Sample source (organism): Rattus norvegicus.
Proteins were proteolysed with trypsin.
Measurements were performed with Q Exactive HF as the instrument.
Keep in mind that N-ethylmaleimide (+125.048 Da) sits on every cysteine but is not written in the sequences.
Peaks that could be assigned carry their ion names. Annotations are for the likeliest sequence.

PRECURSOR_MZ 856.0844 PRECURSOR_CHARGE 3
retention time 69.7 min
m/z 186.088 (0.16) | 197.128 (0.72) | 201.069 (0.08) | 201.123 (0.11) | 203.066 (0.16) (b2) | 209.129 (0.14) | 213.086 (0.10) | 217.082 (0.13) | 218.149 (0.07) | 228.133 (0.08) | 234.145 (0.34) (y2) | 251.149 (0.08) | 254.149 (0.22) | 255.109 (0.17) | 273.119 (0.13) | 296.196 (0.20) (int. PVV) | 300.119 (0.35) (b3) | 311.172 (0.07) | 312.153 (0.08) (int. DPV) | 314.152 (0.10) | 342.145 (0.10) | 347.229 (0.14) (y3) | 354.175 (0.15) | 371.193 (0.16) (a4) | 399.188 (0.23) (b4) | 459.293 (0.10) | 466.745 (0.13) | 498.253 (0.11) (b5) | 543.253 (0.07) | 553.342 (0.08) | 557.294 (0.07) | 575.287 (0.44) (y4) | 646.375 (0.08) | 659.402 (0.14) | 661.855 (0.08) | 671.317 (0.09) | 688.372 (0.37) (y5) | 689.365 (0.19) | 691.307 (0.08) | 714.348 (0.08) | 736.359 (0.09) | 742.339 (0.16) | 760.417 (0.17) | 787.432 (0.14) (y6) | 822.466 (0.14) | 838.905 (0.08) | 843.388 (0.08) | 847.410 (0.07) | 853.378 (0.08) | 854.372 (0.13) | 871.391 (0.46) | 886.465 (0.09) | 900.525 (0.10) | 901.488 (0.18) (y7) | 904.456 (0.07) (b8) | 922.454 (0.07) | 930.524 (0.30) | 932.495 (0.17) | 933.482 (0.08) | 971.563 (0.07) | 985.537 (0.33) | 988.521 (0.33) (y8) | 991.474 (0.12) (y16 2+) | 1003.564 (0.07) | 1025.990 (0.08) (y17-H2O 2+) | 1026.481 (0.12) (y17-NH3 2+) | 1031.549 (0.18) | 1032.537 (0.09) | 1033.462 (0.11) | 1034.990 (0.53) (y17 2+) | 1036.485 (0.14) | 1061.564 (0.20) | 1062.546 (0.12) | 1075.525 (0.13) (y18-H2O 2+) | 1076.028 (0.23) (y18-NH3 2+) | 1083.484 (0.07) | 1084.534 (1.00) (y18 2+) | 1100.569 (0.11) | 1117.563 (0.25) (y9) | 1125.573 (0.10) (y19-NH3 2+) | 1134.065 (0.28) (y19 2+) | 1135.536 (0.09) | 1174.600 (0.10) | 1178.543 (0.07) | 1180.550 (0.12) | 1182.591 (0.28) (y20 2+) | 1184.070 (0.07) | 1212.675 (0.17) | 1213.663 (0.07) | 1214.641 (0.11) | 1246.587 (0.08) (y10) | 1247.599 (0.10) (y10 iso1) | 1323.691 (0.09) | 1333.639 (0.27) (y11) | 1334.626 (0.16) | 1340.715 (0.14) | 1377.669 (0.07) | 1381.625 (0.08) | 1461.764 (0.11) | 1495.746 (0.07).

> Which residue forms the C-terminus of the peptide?
Lysine, i.e. K.

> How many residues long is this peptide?
Its length is 22 residues.

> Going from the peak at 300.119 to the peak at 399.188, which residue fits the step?
The step is 99.069; valine (V) has residue mass 99.068 and matches it.

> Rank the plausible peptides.
SDPVVSYRETVSEESNVLCLSK
Posterior probability: 0.99
Further peaks fit a co-eluting peptide: GQSVQQVYYSIGALAK (2+), giving b2 186.088, y2 218.149, b3 273.119, y5 459.293, y9 985.537, y12 1340.715